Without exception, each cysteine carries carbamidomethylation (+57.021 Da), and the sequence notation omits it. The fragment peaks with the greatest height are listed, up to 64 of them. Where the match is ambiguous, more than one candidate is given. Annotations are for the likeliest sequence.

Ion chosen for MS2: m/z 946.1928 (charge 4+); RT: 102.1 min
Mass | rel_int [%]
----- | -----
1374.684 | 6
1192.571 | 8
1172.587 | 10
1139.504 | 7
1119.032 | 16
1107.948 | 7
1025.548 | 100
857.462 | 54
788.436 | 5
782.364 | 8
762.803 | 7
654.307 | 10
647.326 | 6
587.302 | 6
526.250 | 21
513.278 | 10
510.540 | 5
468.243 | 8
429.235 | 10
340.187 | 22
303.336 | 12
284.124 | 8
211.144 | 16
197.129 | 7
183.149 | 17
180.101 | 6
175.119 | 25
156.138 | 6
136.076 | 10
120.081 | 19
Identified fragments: y1 +R (175.119); y5 (647.326); y7 +PI (857.462); y7(2+) (429.235); y9 +PA (1025.548); y9(2+) (513.278); y10 +M(+15.99) (1172.587); b3 +ADP (284.124); b5 +LE (526.250); b6 +Q (654.307); b8 +GA (782.364); b12 (1139.504); PL-28 internal (183.149); PL internal (211.144); PLE internal (340.187); PLEQ internal (468.243); Imm-F (120.081); Imm-Y (136.076)
Plausible peptides:
1. ADPLEQGAGDQGLM(+15.99)FGYATNETDVLM(+15.99)PAPITYAHR (90%)
Modifications: oxidation on M14 and oxidation on M26 | Mass error: +0.6 ppm | Intensity explained: 80% | Measured neutral mass: 3780.742 Da

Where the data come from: The peptides result from digestion with trypsin. The instrument in this experiment was Q Exactive HF.